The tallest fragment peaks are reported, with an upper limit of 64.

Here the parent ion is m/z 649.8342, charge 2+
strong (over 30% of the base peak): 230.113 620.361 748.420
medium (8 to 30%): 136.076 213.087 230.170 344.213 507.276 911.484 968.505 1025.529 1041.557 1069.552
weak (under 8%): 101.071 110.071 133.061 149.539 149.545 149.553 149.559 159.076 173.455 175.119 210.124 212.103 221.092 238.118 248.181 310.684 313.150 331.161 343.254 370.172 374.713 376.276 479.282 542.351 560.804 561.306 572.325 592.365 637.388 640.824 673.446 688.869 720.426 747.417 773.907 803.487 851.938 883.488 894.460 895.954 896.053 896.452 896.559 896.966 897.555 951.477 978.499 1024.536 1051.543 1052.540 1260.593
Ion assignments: y(1) = 133.06; y(2) = 230.11; y(3) = 331.16; b(1) = 344.21; b(2) = 507.28; b(3) = 620.36; b(4) = 748.42; b(5) = 911.48; b(6) = 968.51; b(7) = 1069.55; y(2)-H2O = 212.10; y(2)-NH3 = 213.09; y(3)-H2O = 313.15; y(4)-H2O = 370.17; b(5)-NH3 = 894.46; b(6)-NH3 = 951.48; b(7)-H2O = 1051.54; a(2) = 479.28; a(3) = 592.37; a(4) = 720.43; a(5) = 883.49; a(7) = 1041.56; precursor-H2O++ = 640.82; internal GT = 159.08; internal YG = 221.09; immonium Q = 101.07; immonium Y = 136.08; cleaved tag = 230.17; b(7)-H2O iso1 = 1052.54
Putative IDs:
#1 (tmt)-NYLQYGTPN, 99%
Modifications: a TMT 6/10/11-plex tag on the N-terminus; Molecular formula: C56[13C]4H88N13[15N]O18; Calculated monoisotopic mass: 1297.6506 Da; Precursor error: +2.5 ppm; Intensity explained: 79%; Cleavages seen: 8 of 8; Source protein: Beta-defensin 129 (DEFB129, Q9H1M3); Protein positions: 65-73; Precursor neutral mass: 1297.654 Da; Specificity: one end was not made by the enzyme

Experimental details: Sample species: Homo sapiens. The sample: material: sperm from semen; clinical group: normal. The digest was prepared with trypsin. Acquisition details: instrument Orbitrap Fusion, fragmentation HCD.